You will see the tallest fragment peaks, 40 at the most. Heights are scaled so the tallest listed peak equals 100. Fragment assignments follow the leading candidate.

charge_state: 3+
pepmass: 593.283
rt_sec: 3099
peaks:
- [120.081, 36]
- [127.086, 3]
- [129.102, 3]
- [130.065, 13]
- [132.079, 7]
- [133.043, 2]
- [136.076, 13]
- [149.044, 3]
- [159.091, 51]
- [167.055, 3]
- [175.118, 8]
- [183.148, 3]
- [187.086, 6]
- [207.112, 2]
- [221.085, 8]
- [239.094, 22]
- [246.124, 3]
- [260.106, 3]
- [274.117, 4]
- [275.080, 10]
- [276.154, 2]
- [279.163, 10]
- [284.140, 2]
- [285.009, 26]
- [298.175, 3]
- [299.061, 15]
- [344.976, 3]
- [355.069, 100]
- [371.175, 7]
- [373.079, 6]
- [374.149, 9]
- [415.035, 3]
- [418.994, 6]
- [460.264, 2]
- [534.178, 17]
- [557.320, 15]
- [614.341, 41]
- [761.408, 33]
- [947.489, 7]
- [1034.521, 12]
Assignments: [(175.118, "y1 +R"), (460.264, "y3 +WV"), (557.320, "y4 +P"), (279.163, "y4(2+)"), (614.341, "y5 +G"), (761.408, "y6 +F"), (947.489, "y7 +W"), (1034.521, "y8 +S"), (275.080, "b2 +NC(cam)"), (374.149, "b3 +V"), (534.178, "b4 +C(cam)"), (246.124, "int SW-CO"), (260.106, "int C(cam)V"), (274.117, "int SW"), (284.140, "int PW"), (298.175, "int PLS"), (371.175, "int C(cam)PL"), (120.081, "Imm-F"), (133.043, "Imm-C(cam)"), (159.091, "Imm-W")]
Ranked matches: {"NC(cam)VC(cam)PLSWFGPWVR": "99%"}
Mods: carbamidomethylation on C2 and carbamidomethylation on C4
Formula: C82H116N22O19S2
Explained intensity: 53%
Protein's organism: Homo sapiens
Observed mass: 1776.827 Da

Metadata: In terms of species, the sample is from Homo sapiens. Recorded for this sample: material: urine; clinical group: healthy; extract: protein fraction (ultrafiltration retentate, digested); fraction: fraction 6; method: LC-MS/MS, Q Exactive. Fragmentation | HCD.